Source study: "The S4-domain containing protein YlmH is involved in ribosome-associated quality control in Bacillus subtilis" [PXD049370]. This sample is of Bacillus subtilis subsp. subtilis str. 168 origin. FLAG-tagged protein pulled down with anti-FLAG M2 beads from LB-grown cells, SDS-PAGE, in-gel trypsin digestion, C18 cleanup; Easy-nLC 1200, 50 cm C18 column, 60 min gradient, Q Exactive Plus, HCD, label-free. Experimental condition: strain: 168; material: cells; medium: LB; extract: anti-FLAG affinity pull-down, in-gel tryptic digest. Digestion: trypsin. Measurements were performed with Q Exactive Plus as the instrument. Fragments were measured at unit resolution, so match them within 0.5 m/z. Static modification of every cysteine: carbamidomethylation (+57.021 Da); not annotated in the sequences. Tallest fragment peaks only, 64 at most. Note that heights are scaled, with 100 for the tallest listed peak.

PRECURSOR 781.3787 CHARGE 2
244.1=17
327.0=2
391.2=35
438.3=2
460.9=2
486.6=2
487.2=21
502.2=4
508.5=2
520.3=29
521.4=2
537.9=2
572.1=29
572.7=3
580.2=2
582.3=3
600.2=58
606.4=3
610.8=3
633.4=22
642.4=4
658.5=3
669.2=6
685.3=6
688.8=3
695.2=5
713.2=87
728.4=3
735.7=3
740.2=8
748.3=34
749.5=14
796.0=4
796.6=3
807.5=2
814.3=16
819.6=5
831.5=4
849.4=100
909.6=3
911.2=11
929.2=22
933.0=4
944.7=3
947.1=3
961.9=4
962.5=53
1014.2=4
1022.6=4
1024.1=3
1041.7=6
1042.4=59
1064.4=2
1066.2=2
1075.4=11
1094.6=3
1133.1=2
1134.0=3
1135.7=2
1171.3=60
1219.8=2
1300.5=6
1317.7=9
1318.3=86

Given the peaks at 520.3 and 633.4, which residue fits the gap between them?
Taking the difference yields 113.1, in agreement with leucine or isoleucine (L/I), residue mass 113.1.

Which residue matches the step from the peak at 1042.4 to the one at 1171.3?
Observed 128.9, residue mass 129.0, matched to glutamate (E).

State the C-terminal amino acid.
Lysine, i.e. K.

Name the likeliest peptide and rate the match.
  (-17.03)-QIDM(+15.99)IITDIEM(+15.99)PK - 0.99

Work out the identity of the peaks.
849.4 [y7]; 713.2 [b6]; 1318.3 [b11]; 1171.3 [b10]; 1042.4 [b9]; 600.2 [b5]; 962.5 [y8]; 391.2 [y3]; 748.3 [y6]; 572.1 [a5]; 520.3 [y4]; 929.2 [b8]; 633.4 [y5]; 487.2 [b4]; 244.1 [y2]; 814.3 [b7]; 749.5 [y6+i]; 1075.4 [y9]; 911.2 [b8-H2O]; 685.3 [a6]; 669.2 [y11(2+)]; 1300.5 [b11-H2O]; 695.2 [b6-H2O]; 502.2 [y4-H2O]; 582.3 [b5-H2O]; 521.4 [y4+i]

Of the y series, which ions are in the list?
y2, y3, y4, y5, y6, y7, y8, y9 and y11.